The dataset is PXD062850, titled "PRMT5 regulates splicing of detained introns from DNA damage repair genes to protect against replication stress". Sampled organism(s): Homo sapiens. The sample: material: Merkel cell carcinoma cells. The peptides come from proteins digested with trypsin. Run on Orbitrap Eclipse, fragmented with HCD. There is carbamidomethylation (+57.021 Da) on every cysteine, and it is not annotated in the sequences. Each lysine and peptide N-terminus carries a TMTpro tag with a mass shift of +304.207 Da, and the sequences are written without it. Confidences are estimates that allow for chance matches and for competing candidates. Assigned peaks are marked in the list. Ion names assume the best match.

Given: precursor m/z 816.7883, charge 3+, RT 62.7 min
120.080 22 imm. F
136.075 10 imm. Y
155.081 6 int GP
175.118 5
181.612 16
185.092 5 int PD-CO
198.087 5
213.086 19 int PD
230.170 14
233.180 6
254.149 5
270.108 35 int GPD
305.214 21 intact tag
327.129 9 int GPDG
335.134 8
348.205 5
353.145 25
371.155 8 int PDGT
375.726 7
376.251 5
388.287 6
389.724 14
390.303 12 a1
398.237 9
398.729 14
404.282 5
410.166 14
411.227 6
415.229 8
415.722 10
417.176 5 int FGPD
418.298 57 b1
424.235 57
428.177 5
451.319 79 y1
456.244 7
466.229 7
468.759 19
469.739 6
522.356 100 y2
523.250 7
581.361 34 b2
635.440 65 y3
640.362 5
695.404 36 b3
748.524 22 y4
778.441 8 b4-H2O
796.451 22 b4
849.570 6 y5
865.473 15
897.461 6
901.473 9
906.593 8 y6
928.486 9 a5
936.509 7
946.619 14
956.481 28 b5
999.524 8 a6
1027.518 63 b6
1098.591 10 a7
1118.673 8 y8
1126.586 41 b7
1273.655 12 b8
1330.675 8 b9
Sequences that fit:
1. LYNTCAVFGPDGTLLAK | 0.99
Mods: only the fixed ones | Chemical formula: C99[13C]14H180N22[15N]4O31S | Calculated monoisotopic mass: 2447.3380 Da | Bonds covered: 15 of 16 | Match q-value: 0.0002 | Protein match: Omega-amidase NIT2 (NIT2, Q9NQR4) | Taxon: Homo sapiens | Measured neutral mass: 2447.343 Da